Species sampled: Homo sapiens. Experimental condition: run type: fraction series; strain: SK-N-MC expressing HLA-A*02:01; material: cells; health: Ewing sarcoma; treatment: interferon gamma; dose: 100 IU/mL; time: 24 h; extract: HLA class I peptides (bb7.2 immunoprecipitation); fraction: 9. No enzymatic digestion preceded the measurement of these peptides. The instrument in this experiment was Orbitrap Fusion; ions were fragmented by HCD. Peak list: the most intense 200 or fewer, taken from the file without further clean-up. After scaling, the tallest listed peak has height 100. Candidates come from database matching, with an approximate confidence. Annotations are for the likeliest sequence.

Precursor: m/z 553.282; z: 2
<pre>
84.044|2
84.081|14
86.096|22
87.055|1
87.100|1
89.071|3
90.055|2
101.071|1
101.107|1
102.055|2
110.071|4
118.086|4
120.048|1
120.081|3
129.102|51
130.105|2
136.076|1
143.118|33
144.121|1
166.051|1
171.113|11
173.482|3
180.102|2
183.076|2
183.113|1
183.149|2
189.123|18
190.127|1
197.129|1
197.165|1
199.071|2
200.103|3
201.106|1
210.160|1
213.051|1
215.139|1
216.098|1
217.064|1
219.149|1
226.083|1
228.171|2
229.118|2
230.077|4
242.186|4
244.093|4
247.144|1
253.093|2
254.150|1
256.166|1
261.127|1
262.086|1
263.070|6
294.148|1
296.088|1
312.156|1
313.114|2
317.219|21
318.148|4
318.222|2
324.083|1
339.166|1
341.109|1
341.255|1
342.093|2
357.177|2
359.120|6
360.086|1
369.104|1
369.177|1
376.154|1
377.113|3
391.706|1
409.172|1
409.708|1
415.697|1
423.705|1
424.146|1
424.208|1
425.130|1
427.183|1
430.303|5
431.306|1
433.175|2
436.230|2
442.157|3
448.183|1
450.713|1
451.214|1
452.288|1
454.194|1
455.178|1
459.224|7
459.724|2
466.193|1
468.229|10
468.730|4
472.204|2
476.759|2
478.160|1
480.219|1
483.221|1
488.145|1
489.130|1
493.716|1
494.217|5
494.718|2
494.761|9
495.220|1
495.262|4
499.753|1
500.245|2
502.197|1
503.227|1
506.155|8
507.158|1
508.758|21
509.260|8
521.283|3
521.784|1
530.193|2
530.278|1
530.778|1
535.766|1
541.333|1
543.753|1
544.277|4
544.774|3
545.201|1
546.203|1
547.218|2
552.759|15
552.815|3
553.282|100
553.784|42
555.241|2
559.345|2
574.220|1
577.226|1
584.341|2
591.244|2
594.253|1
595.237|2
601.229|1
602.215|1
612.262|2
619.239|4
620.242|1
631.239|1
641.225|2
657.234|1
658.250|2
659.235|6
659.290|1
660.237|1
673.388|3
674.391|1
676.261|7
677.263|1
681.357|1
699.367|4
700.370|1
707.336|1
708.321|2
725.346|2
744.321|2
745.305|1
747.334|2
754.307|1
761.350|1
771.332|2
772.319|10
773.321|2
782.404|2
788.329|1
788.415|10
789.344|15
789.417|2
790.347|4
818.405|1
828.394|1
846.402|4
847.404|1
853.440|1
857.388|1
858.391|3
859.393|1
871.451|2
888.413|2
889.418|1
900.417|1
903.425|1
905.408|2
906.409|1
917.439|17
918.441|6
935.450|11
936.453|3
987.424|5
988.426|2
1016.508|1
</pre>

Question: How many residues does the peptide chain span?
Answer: Number of residues: 10.

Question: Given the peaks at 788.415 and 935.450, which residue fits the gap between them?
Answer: The observed gap, 147.035, agrees with the residue mass of methionine (M) with oxidation, 147.035.

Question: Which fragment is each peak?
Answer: immonium E-H2O at 84.044; immonium K-NH3 at 84.081; immonium L/I at 86.096; immonium N at 87.055; immonium L/I 13C at 87.100; y1 at 90.055; immonium K at 101.107; immonium E at 102.055; a2 at 143.118; a2 13C at 144.121; b2 at 171.113; y2 at 189.123; y2 13C at 190.127; int(NE-CO) at 216.098; int(NE-H2O) at 226.083; int(KV) at 228.171; int(DN) at 230.077; int(IK) at 242.186; int(NE) at 244.093; b3-CH4SO at 254.150; int(LM[Oxidation]) at 261.127; int(M[Oxidation]D) at 263.070; y3 at 317.219; b3 at 318.148; y3 13C at 318.222; int(NEI-H2O) at 339.166; int(DNE-H2O) at 341.109; int(IKV) at 341.255; int(NEI) at 357.177; int(DNE) at 359.120; b4-CH4SO at 369.177; int(LM[Oxidation]D) at 376.154; int(M[Oxidation]DN) at 377.113; y4 at 430.303; y4 13C at 431.306; b4 at 433.175; y8-CH4SO^2+ at 436.230; b8-NH3^2+ at 450.713; b8-NH3^2+ 13C at 451.214; b8^2+ at 459.224; b8^2+ 13C at 459.724; y8^2+ at 468.229; y8^2+ 13C at 468.730; int(DNEI) at 472.204; b5-CH4SO at 483.221; b9-H2O^2+ at 499.753; b9-NH3^2+ at 500.245; int(M[Oxidation]DNE) at 506.155; int(M[Oxidation]DNE) 13C at 507.158; b9^2+ at 508.758; b9^2+ 13C at 509.260; parent-CH4SO^2+ at 521.283; parent-CH4SO^2+ 13C at 521.784; b5-NH3 at 530.193; y5-H2O at 541.333; parent-H2O^2+ at 544.277; parent-H2O^2+ 13C at 544.774; b5 at 547.218; parent^2+ at 553.282; parent^2+ 13C at 553.784; y5 at 559.345; b6-CH4SO at 612.262; b6-H2O at 658.250; b6-NH3 at 659.235; b6-NH3 13C at 660.237; y6 at 673.388; y6 13C at 674.391; b6 at 676.261; b6 13C at 677.263; b7-CH4SO at 725.346; a7 at 761.350; b7-H2O at 771.332; b7-NH3 at 772.319; b7-NH3 13C at 773.321; y7 at 788.415; b7 at 789.344; y7 13C at 789.417; b7 13C at 790.347; b8-CH4SO at 853.440; y8-CH4SO at 871.451; b8-NH3 at 900.417; b8 at 917.439; b8 13C at 918.441; y8 at 935.450; y8 13C at 936.453; b9 at 1016.508

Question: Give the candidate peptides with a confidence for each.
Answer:
- GLM[Oxidation]DNEIKVA - 0.99

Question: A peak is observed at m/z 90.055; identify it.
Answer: The peak at m/z 90.055 comes from y1, that is, the last residue (A), charge 1+.

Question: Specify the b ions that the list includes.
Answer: b2, b3, b4, b5, b6, b7, b8 and b9.